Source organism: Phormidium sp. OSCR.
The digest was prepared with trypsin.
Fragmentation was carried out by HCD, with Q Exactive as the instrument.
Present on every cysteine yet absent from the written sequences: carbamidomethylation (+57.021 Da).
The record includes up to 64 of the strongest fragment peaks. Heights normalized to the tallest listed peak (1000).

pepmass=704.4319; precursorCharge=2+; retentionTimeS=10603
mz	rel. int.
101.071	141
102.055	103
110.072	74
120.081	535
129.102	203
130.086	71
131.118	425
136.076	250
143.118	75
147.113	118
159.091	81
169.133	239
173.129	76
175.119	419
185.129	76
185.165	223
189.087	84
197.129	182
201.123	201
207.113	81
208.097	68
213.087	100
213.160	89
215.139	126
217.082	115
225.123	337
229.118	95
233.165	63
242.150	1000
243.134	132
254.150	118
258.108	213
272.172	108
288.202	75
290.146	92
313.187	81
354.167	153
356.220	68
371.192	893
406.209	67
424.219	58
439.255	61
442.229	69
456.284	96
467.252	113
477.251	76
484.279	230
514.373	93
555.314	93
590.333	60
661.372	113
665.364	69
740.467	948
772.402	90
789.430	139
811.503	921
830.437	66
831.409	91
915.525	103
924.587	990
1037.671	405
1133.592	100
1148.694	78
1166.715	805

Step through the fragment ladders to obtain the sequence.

The neutral mass is 1406.849 Da for the 2+ precursor at m/z 704.4319.

The y ladder begins at 19.018 (water plus a proton) and is read from the C-terminus:
y1 175.119: +156.101 = R
y2 288.202: +113.083 = L/I
y4 514.373: +226.171 = perhaps L/I + L/I
y6 740.467: +226.094 = a gap (could be E + P, in either order)
y7 811.503: +71.036 = A
y8 924.587: +113.084 = L/I
y9 1037.671: +113.084 = L/I
y10 1166.715: +129.044 = E
From the last y ion to the intact peptide (MH+): 241.14 = a gap (could be L/I + Q, in either order)

b series | from N-terminus | start H+ (1.007):
b2 242.150: +241.143 = a gap (could be L/I + Q, in either order)
b3 371.192: +129.042 = E
b4 484.279: +113.087 = L/I

What the steps support is [gap 241.143]ELLA[gap 226.094][gap 226.171]LR; they leave the rest open. Mass does not tell L from I, so L stands for either.

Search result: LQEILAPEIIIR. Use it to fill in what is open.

LQ accounts for the 241.143 gap (calc. 241.143).
PE accounts for the 226.094 gap (calc. 226.095).
II accounts for the 226.171 gap (calc. 226.168).
The peptide's calculated mass is 1406.850 Da.

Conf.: 99%
Labelled peaks: 175.119 = y1, 288.202 = y2, 514.373 = y4, 740.467 = y6, 811.503 = y7, 924.587 = y8, 1037.671 = y9, 1166.715 = y10, 242.150 = b2, 371.192 = b3, 484.279 = b4, 1148.694 = y10-H2O, 225.123 = b2-NH3, 354.167 = b3-NH3, 467.252 = b4-NH3, 456.284 = a4, 185.129 = LA internal, 215.139 = EI-CO internal, 243.134 = EI internal, 258.108 = QE internal, 356.220 = EIL internal, 101.071 = imm Q, 102.055 = imm E
Apparently also in the isolation window: VLNGLKETYNSLGVPVGSTVQAIQAMK [z=4] - 147.113 = y1, 213.160 = b2, 477.251 = y4, 590.333 = y5, 661.372 = y6, 789.430 = y7, 1133.592 = y11